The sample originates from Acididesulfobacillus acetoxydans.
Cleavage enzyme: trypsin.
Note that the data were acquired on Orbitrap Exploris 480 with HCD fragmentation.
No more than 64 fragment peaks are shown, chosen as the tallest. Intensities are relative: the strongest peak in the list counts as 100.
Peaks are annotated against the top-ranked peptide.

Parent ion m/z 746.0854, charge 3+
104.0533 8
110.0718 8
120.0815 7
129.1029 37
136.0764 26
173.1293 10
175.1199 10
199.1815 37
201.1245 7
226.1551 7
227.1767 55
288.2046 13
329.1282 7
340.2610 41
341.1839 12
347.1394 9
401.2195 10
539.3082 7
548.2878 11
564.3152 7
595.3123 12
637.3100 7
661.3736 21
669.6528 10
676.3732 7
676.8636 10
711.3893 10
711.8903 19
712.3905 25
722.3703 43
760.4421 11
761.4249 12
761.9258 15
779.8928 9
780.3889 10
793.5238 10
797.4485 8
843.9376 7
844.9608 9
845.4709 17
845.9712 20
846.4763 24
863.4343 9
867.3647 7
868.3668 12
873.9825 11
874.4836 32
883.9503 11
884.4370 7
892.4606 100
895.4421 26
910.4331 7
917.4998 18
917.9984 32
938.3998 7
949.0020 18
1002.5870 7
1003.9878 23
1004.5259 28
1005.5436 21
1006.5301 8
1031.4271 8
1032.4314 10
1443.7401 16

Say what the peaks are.
M immonium at 104.0533, y1+ at 175.1199, a2+ at 199.1815, internal PK at 226.1551, b2+ at 227.1767, y2+ at 288.2046, b3+ at 340.2610, internal PKD at 341.1839, y4+ at 548.2878, y5+ at 661.3736, y12++ at 722.3703, y6+ at 760.4421, b7+ at 793.5238, y14++ at 843.9376, y7+ at 874.4836, y15-NH3++ at 883.9503, y15++ at 892.4606, y16++ at 949.0020, y8+ at 1002.5870, y17++ at 1005.5436, y12+ at 1443.7401

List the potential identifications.
ILLLPKDPNDDKNVIMEIR (99%)

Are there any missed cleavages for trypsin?
Missed after K6 and K12; count 2.

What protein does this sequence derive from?
Peptide chain release factor 1 (prfA, A0A8S0XAE8), residues 97 to 115.

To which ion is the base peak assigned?
You are looking at y15++ at m/z 892.4606, which corresponds to the last 15 residues (PKDPNDDKNVIMEIR), charge 2+.

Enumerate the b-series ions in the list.
b2, b3 and b7.